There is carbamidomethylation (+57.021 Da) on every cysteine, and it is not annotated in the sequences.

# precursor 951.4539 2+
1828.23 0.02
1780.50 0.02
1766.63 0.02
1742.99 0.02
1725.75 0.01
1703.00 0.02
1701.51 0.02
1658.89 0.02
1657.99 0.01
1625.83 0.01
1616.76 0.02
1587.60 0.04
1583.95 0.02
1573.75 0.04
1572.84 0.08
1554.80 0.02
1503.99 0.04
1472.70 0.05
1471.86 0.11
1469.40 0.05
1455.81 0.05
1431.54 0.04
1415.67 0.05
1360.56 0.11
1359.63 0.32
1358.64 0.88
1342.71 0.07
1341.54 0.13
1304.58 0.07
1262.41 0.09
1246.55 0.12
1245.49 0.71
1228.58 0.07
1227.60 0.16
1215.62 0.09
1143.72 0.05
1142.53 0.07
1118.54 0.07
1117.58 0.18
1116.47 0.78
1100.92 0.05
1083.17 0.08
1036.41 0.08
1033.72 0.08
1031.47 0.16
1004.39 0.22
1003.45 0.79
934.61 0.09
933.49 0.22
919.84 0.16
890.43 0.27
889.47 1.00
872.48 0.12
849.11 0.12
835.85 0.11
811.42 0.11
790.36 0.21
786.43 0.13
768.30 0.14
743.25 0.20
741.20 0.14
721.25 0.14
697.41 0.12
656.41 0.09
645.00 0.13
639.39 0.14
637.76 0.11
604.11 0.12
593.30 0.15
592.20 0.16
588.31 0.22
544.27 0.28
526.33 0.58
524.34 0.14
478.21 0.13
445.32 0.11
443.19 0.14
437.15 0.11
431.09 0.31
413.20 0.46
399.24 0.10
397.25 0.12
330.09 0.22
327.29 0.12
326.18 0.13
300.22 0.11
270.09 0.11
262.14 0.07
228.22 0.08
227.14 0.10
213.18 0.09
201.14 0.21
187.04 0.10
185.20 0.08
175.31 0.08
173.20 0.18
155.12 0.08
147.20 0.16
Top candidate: AEETILELNPAENTDDK
Estimated confidence: 99%
Modified residues: none; Molecular formula: C79H128N20O34; Calculated mass: 1900.8902 Da; Share of listed intensity explained: 62%; Backbone bonds with an ion: 13 of 16; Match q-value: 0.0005; Protein: Hypoxia up-regulated protein 1 (hyou1, Q7ZUW2); Taxon: Danio rerio; Measured neutral mass: 1900.893 Da
Ion assignments: y1 at 147.20; y2 at 262.14; y4 at 478.21; y5 at 592.20; y6 at 721.25; y8 at 889.47; y8²⁺ at 445.32; y9 at 1003.45; y10 at 1116.47; y11 at 1245.49; y12 at 1358.64; y13 at 1471.86; y14 at 1572.84; b2 at 201.14; b3 at 330.09; b4 at 431.09; b5 at 544.27; b7 at 786.43; y11-H2O at 1227.60; y12-NH3 at 1341.54; y14-H2O at 1554.80; b4-H2O at 413.20; b5-H2O at 526.33; b6-H2O at 639.39; b7-H2O at 768.30; a2 at 173.20; y8 M+1 at 890.43; y9 M+1 at 1004.39; y10 M+1 at 1117.58; y11 M+1 at 1246.55; y12-NH3 M+1 at 1342.71; y12 M+1 at 1359.63; y13 M+1 at 1472.70; y14 M+1 at 1573.75

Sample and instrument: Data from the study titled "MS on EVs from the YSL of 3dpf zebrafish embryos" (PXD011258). The material is from Danio rerio. The sample: material: extracellular vesicles. Proteins were digested with trypsin. Instrument: LTQ Orbitrap, HCD. MS2 resolution: low (0.5 m/z tolerance).